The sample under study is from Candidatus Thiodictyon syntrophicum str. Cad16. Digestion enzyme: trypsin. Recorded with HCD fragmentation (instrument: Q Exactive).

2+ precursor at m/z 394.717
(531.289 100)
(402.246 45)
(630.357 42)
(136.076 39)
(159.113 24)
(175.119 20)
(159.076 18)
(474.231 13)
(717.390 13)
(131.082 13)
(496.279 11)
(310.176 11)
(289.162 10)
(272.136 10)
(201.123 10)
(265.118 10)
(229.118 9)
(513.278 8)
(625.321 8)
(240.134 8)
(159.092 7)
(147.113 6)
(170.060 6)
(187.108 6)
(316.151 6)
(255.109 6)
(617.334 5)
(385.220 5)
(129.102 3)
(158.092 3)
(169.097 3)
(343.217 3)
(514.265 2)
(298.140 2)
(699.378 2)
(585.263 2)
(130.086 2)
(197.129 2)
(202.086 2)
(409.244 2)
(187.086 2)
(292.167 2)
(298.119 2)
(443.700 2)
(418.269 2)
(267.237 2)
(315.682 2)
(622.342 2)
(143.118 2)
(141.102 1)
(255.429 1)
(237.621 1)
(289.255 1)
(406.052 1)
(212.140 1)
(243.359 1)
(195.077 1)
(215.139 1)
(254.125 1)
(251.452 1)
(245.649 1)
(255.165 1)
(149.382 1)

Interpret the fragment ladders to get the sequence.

For precursor m/z 394.717 and charge 2+: neutral mass 787.419 Da.

Start at 19.018 (water plus a proton) and follow the y series from the C-terminus:
y1 175.119: +156.101 = R
y2 289.162: +114.043 = N
y3 402.246: +113.084 = L/I
y4 531.289: +129.043 = E
y5 630.357: +99.068 = V
y6 717.390: +87.033 = S
From the last y ion to the whole peptide (MH+): 71.04 = A

We match the spectrum to ASVELNR, calculated mass 787.419 Da. Telling L from I takes more than these masses.

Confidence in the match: 99%
Peak labels: 175.119: y1 | 289.162: y2 | 402.246: y3 | 531.289: y4 | 630.357: y5 | 315.682: y5++ | 717.390: y6 | 159.076: b2 | 158.092: y1-NH3 | 272.136: y2-NH3 | 385.220: y3-NH3 | 513.278: y4-H2O | 514.265: y4-NH3 | 699.378: y6-H2O | 240.134: b3-H2O | 131.082: a2 | 159.113: int(SV-CO) | 169.097: int(SV-H2O) | 187.108: int(SV) | 201.123: int(VE-CO) | 229.118: int(VE) | 298.140: int(SVE-H2O) | 316.151: int(SVE)